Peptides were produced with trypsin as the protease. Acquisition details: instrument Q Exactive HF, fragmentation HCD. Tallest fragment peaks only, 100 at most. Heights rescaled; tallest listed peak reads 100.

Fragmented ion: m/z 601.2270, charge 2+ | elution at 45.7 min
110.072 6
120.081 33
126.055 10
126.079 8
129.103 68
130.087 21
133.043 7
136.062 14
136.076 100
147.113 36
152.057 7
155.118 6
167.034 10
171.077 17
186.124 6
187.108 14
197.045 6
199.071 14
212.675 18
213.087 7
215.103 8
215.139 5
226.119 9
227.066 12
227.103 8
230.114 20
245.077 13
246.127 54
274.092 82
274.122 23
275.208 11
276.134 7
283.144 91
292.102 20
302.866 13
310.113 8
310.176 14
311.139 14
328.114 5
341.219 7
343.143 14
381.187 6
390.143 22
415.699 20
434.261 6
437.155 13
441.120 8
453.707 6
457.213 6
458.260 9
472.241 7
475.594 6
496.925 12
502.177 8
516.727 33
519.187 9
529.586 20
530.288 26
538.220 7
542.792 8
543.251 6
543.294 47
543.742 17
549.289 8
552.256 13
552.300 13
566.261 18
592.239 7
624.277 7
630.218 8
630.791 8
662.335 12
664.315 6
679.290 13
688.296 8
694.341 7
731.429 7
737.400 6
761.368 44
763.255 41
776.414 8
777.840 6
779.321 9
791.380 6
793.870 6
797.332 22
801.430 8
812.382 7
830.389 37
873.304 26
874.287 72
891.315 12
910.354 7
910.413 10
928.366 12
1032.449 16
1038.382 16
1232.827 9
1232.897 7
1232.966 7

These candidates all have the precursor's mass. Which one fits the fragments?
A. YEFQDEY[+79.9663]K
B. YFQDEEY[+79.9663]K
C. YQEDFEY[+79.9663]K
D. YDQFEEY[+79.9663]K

YFQDEEY[+79.9663]K, labeled B. Totals of matched b and y ions: 4 for A, 7 for B, 4 for C and 4 for D.

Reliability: confident, 99%
Fragment assignments:
120.081,Imm-F
129.103,y1-H2O
130.087,y1-NH3
136.076,Imm-Y
147.113,y1
283.144,a2
311.139,b2
390.143,y2
437.155,y6-H2O 2+
502.177,internal-QDEE
519.187,y3
630.218,y4-H2O
763.255,y5
873.304,y6-H2O
874.287,y6-NH3
891.315,y6
1038.382,y7